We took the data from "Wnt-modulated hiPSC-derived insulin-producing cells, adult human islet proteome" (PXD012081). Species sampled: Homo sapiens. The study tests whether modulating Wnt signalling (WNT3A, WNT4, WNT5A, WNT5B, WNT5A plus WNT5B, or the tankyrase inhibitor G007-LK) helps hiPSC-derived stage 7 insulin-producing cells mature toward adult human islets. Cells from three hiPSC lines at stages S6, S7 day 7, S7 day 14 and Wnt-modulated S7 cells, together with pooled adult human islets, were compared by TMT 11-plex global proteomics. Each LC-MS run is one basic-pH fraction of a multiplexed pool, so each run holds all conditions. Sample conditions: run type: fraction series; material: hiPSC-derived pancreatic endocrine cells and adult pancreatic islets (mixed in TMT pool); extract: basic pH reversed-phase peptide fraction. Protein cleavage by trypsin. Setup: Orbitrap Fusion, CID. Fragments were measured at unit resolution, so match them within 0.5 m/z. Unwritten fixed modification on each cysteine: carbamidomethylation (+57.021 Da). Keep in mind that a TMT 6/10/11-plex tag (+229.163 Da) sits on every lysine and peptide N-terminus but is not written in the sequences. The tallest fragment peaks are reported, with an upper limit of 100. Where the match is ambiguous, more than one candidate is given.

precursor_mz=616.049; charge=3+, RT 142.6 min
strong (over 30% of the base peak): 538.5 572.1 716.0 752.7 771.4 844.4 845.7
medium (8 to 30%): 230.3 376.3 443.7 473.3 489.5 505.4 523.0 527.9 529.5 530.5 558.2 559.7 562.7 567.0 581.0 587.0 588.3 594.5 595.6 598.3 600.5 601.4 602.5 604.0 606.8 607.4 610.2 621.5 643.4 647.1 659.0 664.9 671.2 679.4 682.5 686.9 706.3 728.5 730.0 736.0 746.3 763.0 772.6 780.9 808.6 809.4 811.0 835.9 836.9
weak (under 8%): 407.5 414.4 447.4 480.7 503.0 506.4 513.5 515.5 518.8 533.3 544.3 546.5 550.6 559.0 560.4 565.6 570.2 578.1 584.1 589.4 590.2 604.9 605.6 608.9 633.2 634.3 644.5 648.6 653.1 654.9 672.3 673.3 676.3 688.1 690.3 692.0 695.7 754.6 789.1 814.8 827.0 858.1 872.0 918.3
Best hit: LLKFDQLNIQR
Estimated probability: 99%
Alternative assignments: none
Formula: C79[13C]8H146N20[15N]2O21; Matched intensity: 23%; Bond coverage: 7 of 10; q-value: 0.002; Protein: Inositol polyphosphate 5-phosphatase OCRL (OCRL, Q01968); Position in protein: 447-457; Protein's organism: Homo sapiens; Neutral mass: 1845.125 Da; Order not fixed by the main ion series: L2-F4, Q10-R11
Annotated peaks: 443.7 (y_7^2), 538.5 (b_5^2), 602.5 (b_6^2), 610.2 (precursor-H2O^3), 643.4 (y_5), 644.5 (y_5 iso1), 659.0 (b_7^2), 716.0 (b_8^2), 752.7 (y_10^2), 771.4 (y_6), 772.6 (b_9^2)